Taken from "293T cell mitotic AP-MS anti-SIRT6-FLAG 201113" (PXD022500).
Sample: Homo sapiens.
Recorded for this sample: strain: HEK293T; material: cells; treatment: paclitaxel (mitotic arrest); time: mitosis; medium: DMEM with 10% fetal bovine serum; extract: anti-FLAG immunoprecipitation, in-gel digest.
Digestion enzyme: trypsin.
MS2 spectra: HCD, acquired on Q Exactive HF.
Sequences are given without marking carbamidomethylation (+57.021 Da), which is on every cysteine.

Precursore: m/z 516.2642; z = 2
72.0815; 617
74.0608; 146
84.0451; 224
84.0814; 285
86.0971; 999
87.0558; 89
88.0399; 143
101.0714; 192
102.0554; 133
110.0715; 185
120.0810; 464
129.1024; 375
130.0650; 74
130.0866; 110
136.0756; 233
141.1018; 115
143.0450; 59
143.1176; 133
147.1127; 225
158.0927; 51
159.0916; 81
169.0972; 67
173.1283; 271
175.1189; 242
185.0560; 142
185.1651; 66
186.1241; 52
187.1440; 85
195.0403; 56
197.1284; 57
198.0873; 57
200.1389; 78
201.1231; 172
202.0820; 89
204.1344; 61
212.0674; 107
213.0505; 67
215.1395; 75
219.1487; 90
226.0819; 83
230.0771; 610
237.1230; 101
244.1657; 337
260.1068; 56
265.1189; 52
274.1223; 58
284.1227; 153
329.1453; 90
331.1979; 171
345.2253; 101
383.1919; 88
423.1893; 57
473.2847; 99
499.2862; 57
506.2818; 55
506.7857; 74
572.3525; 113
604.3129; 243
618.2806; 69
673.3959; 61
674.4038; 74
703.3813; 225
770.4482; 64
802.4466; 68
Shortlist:
1. DNVVCLSPK (confidence 99%)
Monoisotopic mass: 1030.5117 Da | Backbone bonds with an ion: 6 of 8 | Source protein: 60S ribosomal export protein NMD3 (NMD3, Q96D46) | Location: 252-260 | Organism: Homo sapiens | Stretches of unproven order: D1-N2, C5-L6
Explained peaks:
Imm-V: 72.0815
Imm-K-NH3: 84.0814
Imm-L/I: 86.0971
Imm-N: 87.0558
a1: 88.0399
y1-H2O: 129.1024
y1-NH3: 130.0866
y1: 147.1127
int(LS-CO): 173.1283
int(LS): 201.1231
a2: 202.0820
b2-H2O: 212.0674
b2-NH3: 213.0505
b2: 230.0771
y2: 244.1657
int(VC): 260.1068
int(CL): 274.1223
b3: 329.1453
y3: 331.1979
y5: 604.3129
y6: 703.3813
y7: 802.4466